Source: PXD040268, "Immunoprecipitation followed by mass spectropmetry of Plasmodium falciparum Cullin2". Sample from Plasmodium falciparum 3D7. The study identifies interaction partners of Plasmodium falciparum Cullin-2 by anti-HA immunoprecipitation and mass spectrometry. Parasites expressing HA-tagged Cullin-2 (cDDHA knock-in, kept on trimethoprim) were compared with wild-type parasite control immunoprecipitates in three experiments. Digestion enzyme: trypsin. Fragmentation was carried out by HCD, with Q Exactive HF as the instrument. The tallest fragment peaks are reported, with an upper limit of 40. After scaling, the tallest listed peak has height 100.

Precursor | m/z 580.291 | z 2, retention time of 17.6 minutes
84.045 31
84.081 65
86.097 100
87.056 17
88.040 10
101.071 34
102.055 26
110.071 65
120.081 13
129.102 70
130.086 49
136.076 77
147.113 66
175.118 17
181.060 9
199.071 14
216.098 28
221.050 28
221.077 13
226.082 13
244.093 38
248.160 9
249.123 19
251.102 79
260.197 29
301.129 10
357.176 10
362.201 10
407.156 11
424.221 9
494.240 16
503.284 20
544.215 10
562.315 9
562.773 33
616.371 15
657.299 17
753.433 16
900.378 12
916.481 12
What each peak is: 147.11 (y1 +K) | 260.20 (y2 +I) | 503.28 (y4 +NE) | 616.37 (y5 +I) | 916.48 (y7 +YH) | 244.09 (b2 +NE) | 407.16 (b3 +Y) | 544.22 (b4 +H) | 657.30 (b5 +I) | 900.38 (b7 +NE) | 129.10 (y1-H2O) | 130.09 (y1-NH3) | 226.08 (b2-H2O) | 87.06 (a1) | 216.10 (a2) | 301.13 (internal-YH) | 357.18 (internal-INE) | 494.24 (internal-HINE) | 84.05 (imm E-H2O) | 84.08 (imm K-NH3) | 86.10 (imm L/I) | 102.06 (imm E) | 110.07 (imm H) | 136.08 (imm Y)
Shortlist:
1) NEYHINEIK [99%]
Calculated mass: 1158.5669 Da
Intensity explained: 72%
Bonds covered: 6 of 8
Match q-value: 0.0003
Organism: Plasmodium falciparum
Measured neutral mass: 1158.567 Da